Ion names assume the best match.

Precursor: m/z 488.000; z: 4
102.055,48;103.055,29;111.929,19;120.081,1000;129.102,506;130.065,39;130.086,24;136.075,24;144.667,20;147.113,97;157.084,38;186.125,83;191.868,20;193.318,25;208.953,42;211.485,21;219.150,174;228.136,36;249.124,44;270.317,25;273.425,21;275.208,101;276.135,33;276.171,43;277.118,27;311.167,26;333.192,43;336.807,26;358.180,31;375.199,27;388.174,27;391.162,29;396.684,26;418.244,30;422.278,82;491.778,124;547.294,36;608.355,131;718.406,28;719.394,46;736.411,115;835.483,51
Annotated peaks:
imm(E): 102.055
imm(F): 120.081
y(1)-H2O: 129.102
y(1)-NH3: 130.086
y(1): 147.113
b(2): 186.125
VQ internal: 228.136
FE-CO internal: 249.124
y(2): 275.208
FQ internal: 276.135
KF internal: 276.171
FE internal: 277.118
b(3): 333.192
FVQ internal: 375.199
FQD internal: 391.162
y(6)^2: 418.244
y(3): 422.278
y(7)^2: 491.778
y(8)-H2O^2: 547.294
y(4): 608.355
y(5)-NH3: 719.394
y(5): 736.411
y(6): 835.483
Candidates:
1. GKFQDNFEFVQWFKK as its M+1 isotope (fairly confident, 90%)
Chemical formula: C95H130N22O23
Theoretical neutral mass: 1946.9679 Da
Intensity explained: 81%
Protein: Microtubule-associated protein RP/EB family member 1 (MAPRE1, Q15691)
Residues: 99-113
Stretches of unproven order: G1-K2, Q4-E8

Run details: Sample: Homo sapiens. Sample details: material: peripheral blood mononuclear cells; treatment: inflammatory stimulation plus dexamethasone; extract: cytoplasmic proteins. Digested with trypsin. The fragmentation method was HCD.